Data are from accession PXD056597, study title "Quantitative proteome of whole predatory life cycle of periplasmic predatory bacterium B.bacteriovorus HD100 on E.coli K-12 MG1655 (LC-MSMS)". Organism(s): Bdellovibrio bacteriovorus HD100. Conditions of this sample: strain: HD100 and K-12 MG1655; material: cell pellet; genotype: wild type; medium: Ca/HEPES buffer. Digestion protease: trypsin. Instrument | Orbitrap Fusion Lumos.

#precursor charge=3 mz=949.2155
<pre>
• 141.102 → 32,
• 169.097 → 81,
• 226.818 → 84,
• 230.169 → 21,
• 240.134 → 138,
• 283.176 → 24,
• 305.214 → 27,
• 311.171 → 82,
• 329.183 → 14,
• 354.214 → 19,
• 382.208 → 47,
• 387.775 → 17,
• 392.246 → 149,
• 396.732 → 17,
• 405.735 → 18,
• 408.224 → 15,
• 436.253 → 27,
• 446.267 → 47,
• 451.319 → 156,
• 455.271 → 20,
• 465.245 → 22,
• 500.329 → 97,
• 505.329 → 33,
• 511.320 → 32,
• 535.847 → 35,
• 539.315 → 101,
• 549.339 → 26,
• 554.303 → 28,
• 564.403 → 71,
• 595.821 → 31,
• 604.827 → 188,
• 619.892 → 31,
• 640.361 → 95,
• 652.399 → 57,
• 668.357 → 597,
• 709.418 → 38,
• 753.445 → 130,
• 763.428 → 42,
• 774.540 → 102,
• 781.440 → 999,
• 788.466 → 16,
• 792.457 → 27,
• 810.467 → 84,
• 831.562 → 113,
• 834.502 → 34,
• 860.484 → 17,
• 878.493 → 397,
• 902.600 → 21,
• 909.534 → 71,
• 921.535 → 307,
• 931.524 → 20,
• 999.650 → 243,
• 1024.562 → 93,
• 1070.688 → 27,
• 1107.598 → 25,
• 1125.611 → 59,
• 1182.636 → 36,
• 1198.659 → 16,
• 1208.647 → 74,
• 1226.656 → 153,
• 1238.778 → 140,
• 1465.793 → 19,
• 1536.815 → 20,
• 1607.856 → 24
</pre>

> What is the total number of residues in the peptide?
Residues: 24.

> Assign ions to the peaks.
240.134 internal PAA, 305.214 intact tag, 311.171 internal PAAA, 382.208 internal PAAAA, 387.775 y4^2, 392.246 b1, 408.224 internal PAAPA, 436.253 internal PAGPL, 451.319 y1, 465.245 internal PAAPAG, 500.329 y7^2, 505.329 b2, 535.847 y8^2, 549.339 internal PAGPLI, 564.403 y2, 619.892 y10^2, 652.399 b3, 709.418 b4, 774.540 y4, 792.457 b5-H2O, 810.467 b5, 831.562 y5, 902.600 y6, 909.534 b6, 999.650 y7, 1024.562 b7, 1070.688 y8, 1107.598 b8-H2O, 1125.611 b8, 1198.659 a9, 1208.647 b9-H2O, 1226.656 b9, 1238.778 y10, 1465.793 b12, 1536.815 b13, 1607.856 b14

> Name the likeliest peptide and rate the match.
(tmtpro)-SLFGTVDTTPAAAAPAAPAGPLIK(tmtpro)
Certainty: 0.99

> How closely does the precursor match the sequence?
The error is 0.0 ppm relative to the theoretical m/z of 949.2155.

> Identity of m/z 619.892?
The identity of the m/z 619.892 peak is y10^2: the last 10 residues (PAAPAGPLIK), charge 2+.

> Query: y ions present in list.
y1, y2, y4, y5, y6, y7, y8 and y10.